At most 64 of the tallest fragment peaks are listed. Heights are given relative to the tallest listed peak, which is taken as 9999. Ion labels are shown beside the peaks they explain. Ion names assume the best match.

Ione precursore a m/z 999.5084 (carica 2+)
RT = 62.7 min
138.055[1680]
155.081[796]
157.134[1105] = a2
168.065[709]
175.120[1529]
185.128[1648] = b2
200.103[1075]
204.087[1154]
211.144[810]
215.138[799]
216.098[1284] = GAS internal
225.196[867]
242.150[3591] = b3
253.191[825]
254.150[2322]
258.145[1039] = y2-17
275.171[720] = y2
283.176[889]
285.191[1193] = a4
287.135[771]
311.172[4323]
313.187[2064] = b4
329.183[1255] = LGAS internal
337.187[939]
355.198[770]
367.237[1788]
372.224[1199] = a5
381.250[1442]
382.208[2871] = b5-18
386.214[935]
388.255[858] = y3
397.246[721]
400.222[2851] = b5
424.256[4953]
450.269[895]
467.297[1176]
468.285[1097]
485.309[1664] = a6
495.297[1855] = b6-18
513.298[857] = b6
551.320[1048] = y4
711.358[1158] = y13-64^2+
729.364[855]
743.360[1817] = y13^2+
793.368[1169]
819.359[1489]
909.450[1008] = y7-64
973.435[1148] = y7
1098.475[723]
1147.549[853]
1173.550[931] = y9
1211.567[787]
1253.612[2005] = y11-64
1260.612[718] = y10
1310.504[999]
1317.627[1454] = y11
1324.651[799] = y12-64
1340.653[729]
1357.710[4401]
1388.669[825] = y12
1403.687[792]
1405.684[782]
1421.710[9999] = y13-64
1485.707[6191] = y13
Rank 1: ALGASLPAGSSLM(+15.99)QM(+15.99)YLQK
Assignment confidence: 99%
Mods: oxidation on M13 and oxidation on M15; Formula: C86H144N22O28S2; Calculated mass: 1996.9962 Da; Precursor mass error: +3.0 ppm; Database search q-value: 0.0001; From protein: Vitellogenin domain-containing protein (DPMN_192633, A0A9D4BFA6); Species: Dreissena polymorpha; Neutral mass: 1997.002 Da; Residues whose order the peaks leave open: A1-L2, S11-L12, M13-M15, Q18-K19

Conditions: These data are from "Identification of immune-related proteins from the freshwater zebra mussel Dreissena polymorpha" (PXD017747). The sample derives from Dreissena polymorpha. Protein digestion was performed with trypsin. Instrument for these spectra: Q Exactive HF.